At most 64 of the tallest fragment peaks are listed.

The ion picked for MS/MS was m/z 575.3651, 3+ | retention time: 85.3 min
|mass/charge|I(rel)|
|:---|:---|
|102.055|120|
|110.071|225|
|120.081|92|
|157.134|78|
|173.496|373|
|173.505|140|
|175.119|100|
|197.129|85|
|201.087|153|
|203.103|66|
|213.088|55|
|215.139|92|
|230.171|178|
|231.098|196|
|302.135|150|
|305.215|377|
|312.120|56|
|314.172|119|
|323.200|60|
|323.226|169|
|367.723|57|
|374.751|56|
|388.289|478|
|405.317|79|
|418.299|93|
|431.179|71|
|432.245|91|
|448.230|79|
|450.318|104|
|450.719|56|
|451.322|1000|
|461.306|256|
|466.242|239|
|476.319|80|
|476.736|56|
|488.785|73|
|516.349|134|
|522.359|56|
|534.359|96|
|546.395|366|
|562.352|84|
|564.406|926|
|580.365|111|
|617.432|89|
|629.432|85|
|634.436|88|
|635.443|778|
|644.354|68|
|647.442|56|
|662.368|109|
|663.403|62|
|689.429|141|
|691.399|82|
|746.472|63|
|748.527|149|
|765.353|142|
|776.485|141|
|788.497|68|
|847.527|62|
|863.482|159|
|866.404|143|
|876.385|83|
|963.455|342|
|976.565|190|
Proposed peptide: LK(tmtpro)TEAEIALK(tmtpro) (99%)
Modified residues: a TMTpro tag on K2 and a TMTpro tag on K10 | Molecular formula: C66[13C]14H140N14[15N]4O22 | Monoisotopic mass: 1723.0741 Da | Error: -0.3 ppm | Intensity explained: 45% | From protein: Plectin (Plec, Q9QXS1) | Organism: Mus musculus | Measured neutral mass: 1723.073 Da | Order not fixed by the main ion series: L1-K2
Peak assignments: [(451.322, "y1"), (564.406, "y2"), (635.443, "y3"), (305.215, "cleaved tag"), (546.395, "b2"), (976.565, "b6"), (302.135, "int TEA"), (748.527, "y4"), (776.485, "b4"), (102.055, "imm(E)"), (314.172, "int AEI"), (617.432, "y3-H2O"), (629.432, "b3-H2O"), (488.785, "b6 2+"), (431.179, "int TEAE"), (847.527, "b5"), (663.403, "int K(tmtpro)TE"), (647.442, "b3")]

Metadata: Taxon: Mus musculus. Enzyme: trypsin. The mass spectrometer used was Orbitrap Fusion, with HCD as the fragmentation method.